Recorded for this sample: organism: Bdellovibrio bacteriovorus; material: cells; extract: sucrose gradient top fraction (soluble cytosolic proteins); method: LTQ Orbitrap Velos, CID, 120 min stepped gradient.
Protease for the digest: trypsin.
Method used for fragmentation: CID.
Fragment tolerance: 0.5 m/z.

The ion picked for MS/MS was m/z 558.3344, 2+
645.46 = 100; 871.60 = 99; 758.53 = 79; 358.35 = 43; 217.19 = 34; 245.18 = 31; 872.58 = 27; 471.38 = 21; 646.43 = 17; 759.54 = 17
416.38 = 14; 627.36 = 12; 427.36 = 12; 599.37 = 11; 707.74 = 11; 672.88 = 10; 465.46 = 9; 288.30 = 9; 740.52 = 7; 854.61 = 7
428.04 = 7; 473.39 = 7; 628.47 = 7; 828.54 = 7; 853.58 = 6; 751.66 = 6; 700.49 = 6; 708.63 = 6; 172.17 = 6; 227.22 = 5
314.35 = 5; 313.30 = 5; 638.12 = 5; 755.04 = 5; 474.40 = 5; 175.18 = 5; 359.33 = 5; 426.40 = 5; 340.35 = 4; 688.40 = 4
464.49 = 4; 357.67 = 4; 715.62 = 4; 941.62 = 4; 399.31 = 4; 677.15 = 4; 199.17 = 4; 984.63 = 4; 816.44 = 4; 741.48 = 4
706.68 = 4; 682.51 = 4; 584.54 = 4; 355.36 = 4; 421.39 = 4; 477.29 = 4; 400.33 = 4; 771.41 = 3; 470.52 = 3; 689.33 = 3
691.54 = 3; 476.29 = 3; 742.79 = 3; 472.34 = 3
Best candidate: MILLQTQLR [almost certain]
Formula: C49H90N14O13S; Calculated monoisotopic mass: 1114.6533 Da; Explained intensity: 78%; Bond coverage: 8 of 8; Order not shown by the fragments: none
Peak labels: y5+ 645.46; y7+ 871.60; y6+ 758.53; b3+ 358.35; a2+ 217.19; b2+ 245.18; y7+ M+1 872.58; b4+ 471.38; y5+ M+1 646.43; y6+ M+1 759.54; y3+ 416.38; y5-H2O+ 627.36; y7-H2O++ 427.36; b5+ 599.37; y2+ 288.30; y6-H2O+ 740.52; y7-NH3+ 854.61; b7+ 828.54; y7-H2O+ 853.58; b6+ 700.49; b2-H2O+ 227.22; y1+ 175.18; b3+ M+1 359.33; b3-H2O+ 340.35; b8+ 941.62; y3-NH3+ 399.31; y8+ 984.63; b6-H2O+ 682.51; b4+ M+1 472.34